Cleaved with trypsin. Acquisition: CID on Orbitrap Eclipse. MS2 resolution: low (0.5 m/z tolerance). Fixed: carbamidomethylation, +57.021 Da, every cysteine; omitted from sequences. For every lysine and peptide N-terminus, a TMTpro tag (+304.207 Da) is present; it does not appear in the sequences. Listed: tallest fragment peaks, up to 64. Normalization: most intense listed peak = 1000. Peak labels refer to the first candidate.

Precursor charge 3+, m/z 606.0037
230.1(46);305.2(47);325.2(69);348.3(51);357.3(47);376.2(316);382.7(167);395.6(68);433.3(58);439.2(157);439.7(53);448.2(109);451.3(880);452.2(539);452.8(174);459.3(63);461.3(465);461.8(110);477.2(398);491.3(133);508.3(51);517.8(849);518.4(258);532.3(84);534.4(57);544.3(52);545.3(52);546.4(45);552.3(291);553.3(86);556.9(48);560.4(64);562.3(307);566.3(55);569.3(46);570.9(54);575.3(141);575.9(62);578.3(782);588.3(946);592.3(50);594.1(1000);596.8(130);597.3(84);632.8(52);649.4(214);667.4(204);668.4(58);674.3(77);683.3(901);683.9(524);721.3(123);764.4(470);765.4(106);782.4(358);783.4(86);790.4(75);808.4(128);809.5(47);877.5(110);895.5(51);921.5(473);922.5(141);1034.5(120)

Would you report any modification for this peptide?
No, none.

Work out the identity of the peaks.
451.3,y1
552.3,y2
667.4,y3
782.4,y4
895.5,y5
448.2,y5^2
491.3,b1
592.3,b2
721.3,b3
808.4,b4
921.5,b5
461.3,b5^2
1034.5,b6
517.8,b6^2
575.3,b7^2
632.8,b8^2
683.3,b9^2
433.3,y1-H2O
534.4,y2-H2O
649.4,y3-H2O
764.4,y4-H2O
877.5,y5-H2O
439.2,y5-H2O^2
790.4,b4-H2O
566.3,b7-H2O^2
674.3,b9-H2O^2
553.3,y2 iso1
668.4,y3 iso1
783.4,y4 iso1
809.5,b4 iso1
922.5,b5 iso1

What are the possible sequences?
WTESLLDDTK
Certainty: high, 99%

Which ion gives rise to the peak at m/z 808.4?
The peak at m/z 808.4 is the ion b4, which here means the first 4 residues (WTES), charge 1+.

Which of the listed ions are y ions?
y1, y2, y3, y4 and y5.

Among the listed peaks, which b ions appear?
b1, b2, b3, b4, b5, b6, b7, b8 and b9.

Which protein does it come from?
Diaminobutyrate--2-oxoglutarate transaminase (KY5_5926, A0A291QHI8), residues 224 to 233.